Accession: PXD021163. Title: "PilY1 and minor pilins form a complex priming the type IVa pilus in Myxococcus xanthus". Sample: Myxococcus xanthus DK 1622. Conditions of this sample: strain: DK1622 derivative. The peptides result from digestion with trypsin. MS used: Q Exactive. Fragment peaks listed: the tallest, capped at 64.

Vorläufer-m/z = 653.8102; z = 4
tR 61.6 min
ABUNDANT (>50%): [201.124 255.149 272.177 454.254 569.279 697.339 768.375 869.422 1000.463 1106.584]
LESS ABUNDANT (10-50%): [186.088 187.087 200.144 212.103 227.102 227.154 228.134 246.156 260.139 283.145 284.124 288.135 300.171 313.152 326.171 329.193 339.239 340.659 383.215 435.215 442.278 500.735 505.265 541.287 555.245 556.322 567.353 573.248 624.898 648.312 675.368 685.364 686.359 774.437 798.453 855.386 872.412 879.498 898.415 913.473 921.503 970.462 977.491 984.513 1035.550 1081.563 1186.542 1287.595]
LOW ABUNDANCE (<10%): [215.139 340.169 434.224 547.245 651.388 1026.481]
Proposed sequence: WLEDEKAPEVQTWMTAQN(deam)AHAR (high)
Calculated mass: 2611.2125 Da; Error: -0.3 ppm; Matched intensity: 47%; Bonds covered: 12 of 21; Organism: Myxococcus xanthus; Order not fixed by the main ion series: W1-L2, E3-A7, P8-Q11, A21-R22
Matched peaks: y2+ at 246.156, y3+ at 383.215, y4+ at 454.254, y5+ at 569.279, y6+ at 697.339, y7+ at 768.375, y8+ at 869.422, y8++ at 435.215, y9+ at 1000.463, y9++ at 500.735, y10+ at 1186.542, y11+ at 1287.595, b2+ at 300.171, b7+ at 872.412, y6-NH3++ at 340.659, y18-NH3++ at 1026.481, b7-NH3+ at 855.386, a2+ at 272.177, PE internal at 227.102, VQ internal at 228.134, TW-CO internal at 260.139, TW internal at 288.135, PEV internal at 326.171